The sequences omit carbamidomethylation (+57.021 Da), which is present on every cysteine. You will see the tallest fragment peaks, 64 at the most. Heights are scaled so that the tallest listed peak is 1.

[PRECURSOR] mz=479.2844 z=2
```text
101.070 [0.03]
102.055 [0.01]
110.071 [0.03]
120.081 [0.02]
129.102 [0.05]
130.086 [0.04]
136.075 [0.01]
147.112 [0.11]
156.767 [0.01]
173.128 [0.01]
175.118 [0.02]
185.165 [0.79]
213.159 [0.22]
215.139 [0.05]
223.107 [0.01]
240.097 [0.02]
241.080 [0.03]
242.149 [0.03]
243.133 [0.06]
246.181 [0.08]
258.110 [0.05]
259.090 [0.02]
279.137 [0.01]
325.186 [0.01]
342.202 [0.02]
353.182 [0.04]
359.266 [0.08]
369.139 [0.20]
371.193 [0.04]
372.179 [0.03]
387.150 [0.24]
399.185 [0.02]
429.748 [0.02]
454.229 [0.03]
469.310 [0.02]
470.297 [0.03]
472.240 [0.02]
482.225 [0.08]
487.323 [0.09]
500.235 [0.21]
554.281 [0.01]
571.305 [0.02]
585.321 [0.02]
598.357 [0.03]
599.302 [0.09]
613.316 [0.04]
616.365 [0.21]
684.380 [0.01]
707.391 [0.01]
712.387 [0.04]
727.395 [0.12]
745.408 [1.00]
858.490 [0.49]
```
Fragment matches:
147.112  y1
246.181  y2
359.266  y3
487.323  y4
616.365  y5
745.408  y6
858.490  y7
429.748  y7++
213.159  b2
342.202  b3
599.302  b5
712.387  b6
129.102  y1-H2O
130.086  y1-NH3
469.310  y4-H2O
470.297  y4-NH3
598.357  y5-H2O
727.395  y6-H2O
185.165  a2
571.305  a5
215.139  int LE-CO
240.097  int EQ-H2O
241.080  int EE-H2O
242.149  int QL
243.133  int LE
258.110  int EQ
259.090  int EE
353.182  int EQL-H2O
369.139  int EEQ-H2O
371.193  int EQL
387.150  int EEQ
500.235  int LEEQ
101.070  imm Q
102.055  imm E
Likeliest peptide: VLEEQLVK
Conf.: 99%
Modified residues: none
Calculated monoisotopic mass: 956.5542 Da
Mass error: -0.0 ppm
Matched intensity: 92%
Cleavages seen: 7 of 7
Observed mass: 956.554 Da
Order not shown by the fragments: none

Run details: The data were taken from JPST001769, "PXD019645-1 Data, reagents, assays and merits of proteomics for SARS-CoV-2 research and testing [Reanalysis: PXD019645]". Protein digestion was performed with trypsin. Instrument for these spectra: Orbitrap Fusion Lumos.